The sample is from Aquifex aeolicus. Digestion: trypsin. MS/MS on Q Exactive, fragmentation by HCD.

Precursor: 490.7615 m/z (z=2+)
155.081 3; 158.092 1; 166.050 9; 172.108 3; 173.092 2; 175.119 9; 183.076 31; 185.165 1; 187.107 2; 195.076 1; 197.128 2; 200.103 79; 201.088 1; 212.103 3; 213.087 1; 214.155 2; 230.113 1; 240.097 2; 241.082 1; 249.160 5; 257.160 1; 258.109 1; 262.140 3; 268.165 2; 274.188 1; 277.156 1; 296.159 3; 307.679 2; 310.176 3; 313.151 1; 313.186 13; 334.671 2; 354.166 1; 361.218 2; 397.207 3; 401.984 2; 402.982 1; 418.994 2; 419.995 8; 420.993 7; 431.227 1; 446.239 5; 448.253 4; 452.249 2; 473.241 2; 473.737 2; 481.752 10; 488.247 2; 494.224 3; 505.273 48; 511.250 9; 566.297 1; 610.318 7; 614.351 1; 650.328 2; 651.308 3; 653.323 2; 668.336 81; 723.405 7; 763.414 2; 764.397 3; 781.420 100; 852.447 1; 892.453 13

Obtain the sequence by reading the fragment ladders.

The precursor has m/z 490.7615 and charge 2+, which gives a neutral mass of 979.508 Da.

Start at 19.018 (water plus a proton) and follow the y series from the C-terminus:
y1 175.119: +156.101 = R
y2 274.188: +99.069 = V
y3 361.218: +87.030 = S
y4 448.253: +87.035 = S
y5 505.273: +57.020 = G
y6 668.336: +163.063 = Y
y7 781.420: +113.084 = L/I
From the last y ion up to MH+: 199.10 = perhaps A + Q (order unknown)

We read the b series from the N-terminus, starting from a proton (1.007):
b2 200.103: +199.096 = perhaps A + Q (order unknown)
b3 313.186: +113.083 = L/I

Combined: <gap 199.096>LYGSSVR. These steps give only the mass of each gap. Leu and Ile weigh the same, so both are written L.

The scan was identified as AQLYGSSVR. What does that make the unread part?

The gap of 199.096 is AQ, calculated 199.096.
Whole peptide: calculated 979.509 Da, measured 979.508.

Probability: 0.99
Labelled peaks: y1-NH3 = 158.092, a2 = 172.108, y1 = 175.119, b2-NH3 = 183.076, int SV = 187.107, b2 = 200.103, int LY-CO = 249.160, y2-NH3 = 257.160, y2 = 274.188, int LY = 277.156, b3-NH3 = 296.159, b3 = 313.186, y6^2+ = 334.671, y3 = 361.218, y4-NH3 = 431.227, y8-H2O^2+ = 446.239, y4 = 448.253, parent-H2O^2+ = 481.752, y5-NH3 = 488.247, y5 = 505.273, y6-H2O = 650.328, y6-NH3 = 651.308, y6 = 668.336, y7-H2O = 763.414, y7-NH3 = 764.397, y7 = 781.420, y8-NH3 = 892.453